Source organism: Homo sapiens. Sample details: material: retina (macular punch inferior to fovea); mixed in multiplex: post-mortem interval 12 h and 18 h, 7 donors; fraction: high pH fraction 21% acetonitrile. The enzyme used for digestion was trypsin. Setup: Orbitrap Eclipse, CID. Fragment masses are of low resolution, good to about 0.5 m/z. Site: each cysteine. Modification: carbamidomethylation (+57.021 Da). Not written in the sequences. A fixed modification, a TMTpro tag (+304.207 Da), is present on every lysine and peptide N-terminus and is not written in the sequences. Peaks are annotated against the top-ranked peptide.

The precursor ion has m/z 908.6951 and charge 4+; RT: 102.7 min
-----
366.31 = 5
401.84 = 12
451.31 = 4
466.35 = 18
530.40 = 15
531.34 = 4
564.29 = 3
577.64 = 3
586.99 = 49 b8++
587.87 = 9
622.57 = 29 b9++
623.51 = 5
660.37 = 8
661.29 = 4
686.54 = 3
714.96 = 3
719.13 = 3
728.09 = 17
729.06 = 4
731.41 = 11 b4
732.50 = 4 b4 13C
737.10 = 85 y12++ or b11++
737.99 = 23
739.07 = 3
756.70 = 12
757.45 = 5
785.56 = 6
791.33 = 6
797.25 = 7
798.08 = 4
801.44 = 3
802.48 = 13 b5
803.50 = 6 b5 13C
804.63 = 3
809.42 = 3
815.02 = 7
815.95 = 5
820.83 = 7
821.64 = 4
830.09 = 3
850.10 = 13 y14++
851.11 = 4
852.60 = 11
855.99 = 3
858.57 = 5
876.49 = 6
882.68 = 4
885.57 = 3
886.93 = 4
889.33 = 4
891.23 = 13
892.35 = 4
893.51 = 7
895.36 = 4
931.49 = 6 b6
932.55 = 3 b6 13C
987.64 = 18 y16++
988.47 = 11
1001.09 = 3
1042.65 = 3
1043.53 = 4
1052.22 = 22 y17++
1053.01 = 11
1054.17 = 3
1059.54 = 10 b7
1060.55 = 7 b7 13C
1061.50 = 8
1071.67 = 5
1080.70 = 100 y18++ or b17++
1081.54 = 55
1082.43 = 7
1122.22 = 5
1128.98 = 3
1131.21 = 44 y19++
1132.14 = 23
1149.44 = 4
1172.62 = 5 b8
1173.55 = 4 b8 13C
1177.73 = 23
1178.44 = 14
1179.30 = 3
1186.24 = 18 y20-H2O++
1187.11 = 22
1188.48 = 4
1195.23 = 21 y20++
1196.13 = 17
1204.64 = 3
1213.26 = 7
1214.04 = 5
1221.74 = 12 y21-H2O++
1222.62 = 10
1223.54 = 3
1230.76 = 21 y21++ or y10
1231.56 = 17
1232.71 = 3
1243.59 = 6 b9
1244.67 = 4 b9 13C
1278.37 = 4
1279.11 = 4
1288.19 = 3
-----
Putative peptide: LLEAAEQLAQTGECDPEEIYQAAHQLEDR (secure, 99%)
Mods: only the fixed ones; Chemical formula: C148[13C]7H244N40[15N]2O56S; Matched intensity: 47%; Bond coverage: 10 of 28; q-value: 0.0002; Protein: Triple functional domain protein (TRIO, O75962); Protein positions: 627-655